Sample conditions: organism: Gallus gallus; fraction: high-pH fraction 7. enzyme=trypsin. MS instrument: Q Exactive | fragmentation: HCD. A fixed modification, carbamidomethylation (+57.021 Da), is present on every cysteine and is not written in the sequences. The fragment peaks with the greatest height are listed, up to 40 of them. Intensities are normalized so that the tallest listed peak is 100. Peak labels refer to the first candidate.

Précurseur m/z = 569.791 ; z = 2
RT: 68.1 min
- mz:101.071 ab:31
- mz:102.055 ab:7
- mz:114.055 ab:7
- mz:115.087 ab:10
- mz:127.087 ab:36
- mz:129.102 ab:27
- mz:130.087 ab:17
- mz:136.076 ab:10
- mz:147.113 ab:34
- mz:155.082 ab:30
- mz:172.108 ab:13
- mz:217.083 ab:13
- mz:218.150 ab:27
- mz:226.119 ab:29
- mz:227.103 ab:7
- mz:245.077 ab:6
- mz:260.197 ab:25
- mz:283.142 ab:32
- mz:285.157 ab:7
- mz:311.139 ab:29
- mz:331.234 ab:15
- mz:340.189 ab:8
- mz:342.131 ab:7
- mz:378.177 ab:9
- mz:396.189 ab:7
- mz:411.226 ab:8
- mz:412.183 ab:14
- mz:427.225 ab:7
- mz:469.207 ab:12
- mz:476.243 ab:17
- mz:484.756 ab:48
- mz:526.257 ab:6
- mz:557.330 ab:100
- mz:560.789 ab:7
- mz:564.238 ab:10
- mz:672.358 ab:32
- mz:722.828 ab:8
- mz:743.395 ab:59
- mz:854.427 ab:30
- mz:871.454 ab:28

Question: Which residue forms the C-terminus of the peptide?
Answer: Lysine (K)

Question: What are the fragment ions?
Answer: [(101.071, "immonium Q"), (102.055, "immonium E"), (114.055, "b1"), (127.087, "GP-CO internal"), (129.102, "y1-H2O"), (130.087, "y1-NH3"), (147.113, "y1"), (155.082, "GP internal"), (218.150, "y2"), (226.119, "PQ internal"), (227.103, "PE internal"), (283.142, "GPQ internal"), (331.234, "y3"), (340.189, "PEL internal"), (342.131, "DPE internal"), (378.177, "b4-H2O"), (396.189, "b4"), (411.226, "PELA internal"), (412.183, "PQAD internal"), (427.225, "y8-H2O++"), (476.243, "y9-NH3++"), (484.756, "y9++"), (557.330, "y5"), (560.789, "parent-H2O++"), (564.238, "b6-H2O"), (672.358, "y6"), (743.395, "y7"), (854.427, "y8-NH3"), (871.454, "y8")]

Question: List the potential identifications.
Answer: [Acetyl]-AGPQADPELAK
Confidence: 99%
Other possibilities: n/a